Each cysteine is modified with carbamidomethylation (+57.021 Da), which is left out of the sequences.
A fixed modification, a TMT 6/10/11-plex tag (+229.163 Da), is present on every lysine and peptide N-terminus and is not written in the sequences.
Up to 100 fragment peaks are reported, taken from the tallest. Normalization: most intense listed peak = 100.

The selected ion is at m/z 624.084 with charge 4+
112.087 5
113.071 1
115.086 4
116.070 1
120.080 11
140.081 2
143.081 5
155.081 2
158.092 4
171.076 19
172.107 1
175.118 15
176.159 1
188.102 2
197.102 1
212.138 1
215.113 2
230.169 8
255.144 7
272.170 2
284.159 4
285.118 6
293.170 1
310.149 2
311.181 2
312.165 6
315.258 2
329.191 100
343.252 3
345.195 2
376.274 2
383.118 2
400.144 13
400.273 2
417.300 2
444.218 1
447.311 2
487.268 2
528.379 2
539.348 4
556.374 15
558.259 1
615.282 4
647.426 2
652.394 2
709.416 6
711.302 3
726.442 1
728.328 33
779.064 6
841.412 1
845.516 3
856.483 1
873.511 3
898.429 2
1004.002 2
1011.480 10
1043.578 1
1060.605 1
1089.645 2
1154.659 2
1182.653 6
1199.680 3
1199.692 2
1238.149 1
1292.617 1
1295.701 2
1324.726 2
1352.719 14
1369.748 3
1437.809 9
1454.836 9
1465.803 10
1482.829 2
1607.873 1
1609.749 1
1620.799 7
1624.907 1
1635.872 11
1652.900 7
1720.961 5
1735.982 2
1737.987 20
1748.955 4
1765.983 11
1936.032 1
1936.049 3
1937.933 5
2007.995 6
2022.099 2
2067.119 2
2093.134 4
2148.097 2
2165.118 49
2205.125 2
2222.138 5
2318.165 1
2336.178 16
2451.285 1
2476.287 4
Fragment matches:
175.118,y1+
272.170,y2+
329.191,y3+
444.218,y4+
558.259,y5+
615.282,y6+
728.328,y7+
841.412,y8+
898.429,y9+
1011.480,y10+
1620.799,y16+
1937.933,y19+
343.252,b1+
400.273,b2+
556.374,b3+
726.442,b5+
873.511,b6+
1043.578,b8+
1199.680,b9+
1369.748,b11+
1482.829,b12+
1652.900,b14+
1765.983,b15+
1936.049,b17+
2165.118,b19+
2222.138,b20+
158.092,y1-NH3+
255.144,y2-NH3+
311.181,y3-H2O+
312.165,y3-NH3+
711.302,y7-NH3+
539.348,b3-NH3+
652.394,b4-NH3+
709.416,b5-NH3+
856.483,b6-NH3+
1182.653,b9-NH3+
1295.701,b10-NH3+
1352.719,b11-NH3+
1465.803,b12-NH3+
1635.872,b14-NH3+
1748.955,b15-NH3+
2148.097,b19-NH3+
2205.125,b20-NH3+
315.258,a1+
528.379,a3+
845.516,a6+
1454.836,a12+
1624.907,a14+
1737.987,a15+
143.081,internal P(ox)G-CO
155.081,internal GP
171.076,internal P(ox)G
284.159,internal P(ox)GI
285.118,internal P(ox)GN
400.144,internal P(ox)GND
112.087,imm R-NH3
120.080,imm F
230.169,tag ion
Top candidate: IGRP(ox)GFP(ox)GRP(ox)GIP(ox)GLP(ox)GNDGPR [likely]

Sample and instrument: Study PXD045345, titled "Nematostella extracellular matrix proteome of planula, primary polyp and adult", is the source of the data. Sampled organism(s): Nematostella vectensis. Recorded for this sample: material: decellularized mesoglea (extracellular matrix). Proteins were proteolysed with trypsin. The mass spectrometer used for acquisition was Q Exactive.